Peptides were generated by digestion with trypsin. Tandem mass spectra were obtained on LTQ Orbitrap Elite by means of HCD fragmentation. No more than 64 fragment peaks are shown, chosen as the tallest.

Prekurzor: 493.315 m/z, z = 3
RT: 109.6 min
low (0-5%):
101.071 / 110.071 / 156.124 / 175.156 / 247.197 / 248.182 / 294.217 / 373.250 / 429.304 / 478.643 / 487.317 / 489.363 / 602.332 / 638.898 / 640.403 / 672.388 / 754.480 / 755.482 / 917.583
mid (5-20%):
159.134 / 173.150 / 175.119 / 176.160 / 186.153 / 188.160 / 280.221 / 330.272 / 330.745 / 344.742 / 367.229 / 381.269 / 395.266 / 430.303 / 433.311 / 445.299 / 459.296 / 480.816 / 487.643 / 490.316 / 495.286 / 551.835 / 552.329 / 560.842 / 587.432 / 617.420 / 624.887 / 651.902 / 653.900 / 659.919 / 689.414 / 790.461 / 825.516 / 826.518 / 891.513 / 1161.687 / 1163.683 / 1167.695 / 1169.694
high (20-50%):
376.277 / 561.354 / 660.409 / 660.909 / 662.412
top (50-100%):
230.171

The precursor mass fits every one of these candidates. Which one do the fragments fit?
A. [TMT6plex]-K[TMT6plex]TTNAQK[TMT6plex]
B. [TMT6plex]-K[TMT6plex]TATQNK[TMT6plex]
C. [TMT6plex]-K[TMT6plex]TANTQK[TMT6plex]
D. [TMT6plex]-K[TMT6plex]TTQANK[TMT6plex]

Pick D, [TMT6plex]-K[TMT6plex]TTQANK[TMT6plex]. The b and y ion matches total 9 for A, 8 for B, 7 for C and 13 for D.

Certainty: confident, 99%
What each peak is: 101.071 imm Q, 230.171 tag ion, 294.217 b1++, 344.742 b2++, 376.277 y1, 395.266 b3++, 459.296 b4++, 487.317 prec-H2O+++, 487.643 prec-NH3+++, 490.316 y2, 551.835 b6++, 561.354 y3, 587.432 b1, 672.388 y4-NH3, 689.414 y4, 790.461 y5, 891.513 y6, 917.583 b4